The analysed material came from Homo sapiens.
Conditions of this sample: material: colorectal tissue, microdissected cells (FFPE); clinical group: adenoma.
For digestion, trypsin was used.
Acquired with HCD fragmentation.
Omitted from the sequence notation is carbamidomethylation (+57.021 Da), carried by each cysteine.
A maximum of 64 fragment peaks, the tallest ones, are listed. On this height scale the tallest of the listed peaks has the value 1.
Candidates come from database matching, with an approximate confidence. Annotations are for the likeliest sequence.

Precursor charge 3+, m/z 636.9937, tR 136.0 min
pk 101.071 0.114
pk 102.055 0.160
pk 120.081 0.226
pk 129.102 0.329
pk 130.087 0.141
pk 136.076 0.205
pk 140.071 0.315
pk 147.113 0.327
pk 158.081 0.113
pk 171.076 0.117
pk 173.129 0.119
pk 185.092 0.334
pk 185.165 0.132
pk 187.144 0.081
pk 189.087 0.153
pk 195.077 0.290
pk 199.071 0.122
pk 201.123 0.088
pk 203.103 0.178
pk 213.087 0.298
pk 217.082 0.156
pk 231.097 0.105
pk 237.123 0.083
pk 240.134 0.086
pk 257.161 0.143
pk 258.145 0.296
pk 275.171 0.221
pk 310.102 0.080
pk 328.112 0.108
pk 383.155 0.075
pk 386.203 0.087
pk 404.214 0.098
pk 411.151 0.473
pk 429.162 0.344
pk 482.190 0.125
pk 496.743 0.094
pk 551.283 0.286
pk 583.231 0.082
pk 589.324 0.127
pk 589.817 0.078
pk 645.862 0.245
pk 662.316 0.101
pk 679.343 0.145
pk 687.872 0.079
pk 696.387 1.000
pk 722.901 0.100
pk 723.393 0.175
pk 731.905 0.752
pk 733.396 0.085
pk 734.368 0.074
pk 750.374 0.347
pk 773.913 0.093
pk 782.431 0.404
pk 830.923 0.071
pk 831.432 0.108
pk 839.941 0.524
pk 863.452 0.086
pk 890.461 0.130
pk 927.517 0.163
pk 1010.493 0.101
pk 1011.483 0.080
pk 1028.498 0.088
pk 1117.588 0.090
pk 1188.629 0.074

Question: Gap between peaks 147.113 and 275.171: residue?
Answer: Gap of 128.058 observed, consistent with residue mass 128.059 for glutamine (Q).

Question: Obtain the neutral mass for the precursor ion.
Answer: In daltons, 1907.959, from (m/z − 1.00728) × 3.

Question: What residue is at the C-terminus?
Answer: It is lysine (K).

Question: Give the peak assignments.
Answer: {"y1": 147.113, "y2": 275.171, "y3": 404.214, "y4": 551.283, "y5": 679.343, "y6": 750.374, "y10^2": 589.324, "y11^2": 645.862, "y12^2": 696.387, "y13^2": 731.905, "y14^2": 782.431, "y15^2": 839.941, "y16^2": 890.461, "b2": 231.097, "y1-18": 129.102, "y1-17": 130.087, "y2-18": 257.161, "y2-17": 258.145, "y3-18": 386.203, "y5-17": 662.316, "y12-17^2": 687.872, "y13-18^2": 722.901, "y13-17^2": 723.393, "y14-17^2": 773.913, "y15-17^2": 831.432, "b2-18": 213.087, "b3-18": 328.112, "b4-18": 429.162, "b10-18": 1028.498, "a1": 102.055, "a2": 203.103, "SL-28 internal": 173.129, "TD-28 internal": 189.087, "TD-18 internal": 199.071, "SL internal": 201.123, "TD internal": 217.082, "Imm-Q": 101.071, "Imm-F": 120.081}

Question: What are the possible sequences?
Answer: ETDTATLRASLAQFEQK
Confidence in the match: 99%

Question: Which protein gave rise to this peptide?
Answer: Nesprin-2 (SYNE2, Q8WXH0), residues 5020 to 5036.